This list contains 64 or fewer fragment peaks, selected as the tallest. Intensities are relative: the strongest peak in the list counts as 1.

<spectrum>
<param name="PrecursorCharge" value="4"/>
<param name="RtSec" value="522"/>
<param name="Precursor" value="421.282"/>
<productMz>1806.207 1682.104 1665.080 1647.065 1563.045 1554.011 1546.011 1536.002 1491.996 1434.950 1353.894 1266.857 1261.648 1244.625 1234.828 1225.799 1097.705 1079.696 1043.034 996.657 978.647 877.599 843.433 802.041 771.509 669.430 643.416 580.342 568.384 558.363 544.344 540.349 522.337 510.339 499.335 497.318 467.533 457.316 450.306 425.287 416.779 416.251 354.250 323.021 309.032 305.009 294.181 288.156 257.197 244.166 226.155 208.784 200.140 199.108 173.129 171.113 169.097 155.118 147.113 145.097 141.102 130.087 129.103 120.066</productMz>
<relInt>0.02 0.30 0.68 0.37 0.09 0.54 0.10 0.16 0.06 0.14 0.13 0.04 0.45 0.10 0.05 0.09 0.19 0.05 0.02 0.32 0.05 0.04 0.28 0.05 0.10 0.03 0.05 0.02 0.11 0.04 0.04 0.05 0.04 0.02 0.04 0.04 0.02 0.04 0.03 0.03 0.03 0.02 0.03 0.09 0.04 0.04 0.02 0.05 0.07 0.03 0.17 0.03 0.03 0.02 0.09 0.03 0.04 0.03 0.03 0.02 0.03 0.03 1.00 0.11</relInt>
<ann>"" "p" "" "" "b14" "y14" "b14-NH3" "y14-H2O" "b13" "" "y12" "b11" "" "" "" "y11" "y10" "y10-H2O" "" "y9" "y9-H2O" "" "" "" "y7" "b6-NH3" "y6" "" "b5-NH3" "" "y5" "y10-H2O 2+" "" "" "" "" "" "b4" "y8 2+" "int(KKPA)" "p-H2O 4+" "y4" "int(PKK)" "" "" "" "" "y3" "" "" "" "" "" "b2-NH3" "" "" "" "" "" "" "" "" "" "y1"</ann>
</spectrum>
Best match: KSIKKTPKKVKKPAT, high
Cleavages seen: 13 of 14
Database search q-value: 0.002
Source protein: Histone H1.3 (H1-3, P16402)
Protein positions: 150-164
Precursor neutral mass: 1681.099 Da

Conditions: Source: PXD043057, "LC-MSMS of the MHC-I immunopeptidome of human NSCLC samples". The sample is from Homo sapiens. Conditions of this sample: material: lung tumor tissue; clinical group: non-small cell lung carcinoma; extract: MHC class I immunoprecipitation (W6/32), eluted peptides. Protease: none. The experiment used orbitrap as its mass spectrometer.